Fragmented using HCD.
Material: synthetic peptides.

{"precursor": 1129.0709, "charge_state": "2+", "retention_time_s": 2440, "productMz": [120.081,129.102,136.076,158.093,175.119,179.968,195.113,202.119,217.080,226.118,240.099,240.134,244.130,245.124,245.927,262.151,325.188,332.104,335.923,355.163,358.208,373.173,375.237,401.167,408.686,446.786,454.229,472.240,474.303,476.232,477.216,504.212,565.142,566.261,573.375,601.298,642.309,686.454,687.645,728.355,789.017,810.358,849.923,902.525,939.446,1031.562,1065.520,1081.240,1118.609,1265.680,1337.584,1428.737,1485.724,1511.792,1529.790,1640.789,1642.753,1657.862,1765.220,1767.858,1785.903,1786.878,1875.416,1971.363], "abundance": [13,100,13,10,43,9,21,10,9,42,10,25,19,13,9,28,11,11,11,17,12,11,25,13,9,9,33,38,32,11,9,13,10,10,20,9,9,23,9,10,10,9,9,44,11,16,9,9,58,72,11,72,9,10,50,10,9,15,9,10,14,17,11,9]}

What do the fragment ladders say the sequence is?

Precursor: m/z 1129.0709; charge: 2+; neutral mass: 2256.127 Da.

From the C-terminus, the y series, with water plus one proton (19.018) as its origin:
y1 175.119: +156.101 = R
y2 262.151: +87.032 = S
y3 375.237: +113.086 = L/I
y4 474.303: +99.066 = V
y5 573.375: +99.072 = V
y6 686.454: +113.079 = L/I
y8 902.525: +216.071 = maybe D + T, or E + S; order not shown
y9 1031.562: +129.037 = E
y10 1118.609: +87.047 = S
y11 1265.680: +147.071 = F
y12 1428.737: +163.057 = Y
y13 1529.790: +101.053 = T
y14 1657.862: +128.072 = Q
y15 1785.903: +128.041 = Q
From the final y ion to the full peptide (MH+): 471.23 = an open gap

b ladder (N-terminus first), start = proton (1.007):
b ion 472.240: +471.233 = an open gap
b ion 728.355: +256.115 = tentatively Q + Q

These singly charged ions give only part of the sequence: {471.233}QQTYFSE{216.071}LVVLSR. I and L are not distinguished.

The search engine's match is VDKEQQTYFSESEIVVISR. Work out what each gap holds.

471.233 Da is VDKE, whose residues add up to 471.233.
216.071 Da is SE, whose residues add up to 216.075.
The whole peptide comes to 2256.127 Da, against 2256.127 measured.

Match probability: 99%
Peak annotations:
m/z 1428.737: y_12
m/z 1265.680: y_11
m/z 1118.609: y_10
m/z 1529.790: y_13
m/z 902.525: y_8
m/z 175.119: y_1
m/z 472.240: b_4
m/z 454.229: b_4-H2O
m/z 474.303: y_4
m/z 262.151: y_2
m/z 375.237: y_3
m/z 686.454: y_6
m/z 573.375: y_5
m/z 244.130: int. DK
m/z 355.163: int. DKE-H2O
m/z 1031.562: y_9
m/z 1657.862: y_14
m/z 1785.903: y_15
m/z 120.081: imm(F)
m/z 245.124: y_2-NH3
m/z 136.076: imm(Y)
m/z 358.208: y_3-NH3
m/z 373.173: int. DKE
m/z 1337.584: b_11-H2O
m/z 325.188: b_3-H2O
m/z 1511.792: y_13-H2O
m/z 728.355: b_6
m/z 1640.789: y_14-NH3
m/z 158.093: y_1-NH3
m/z 1767.858: y_15-H2O
m/z 217.080: int. SE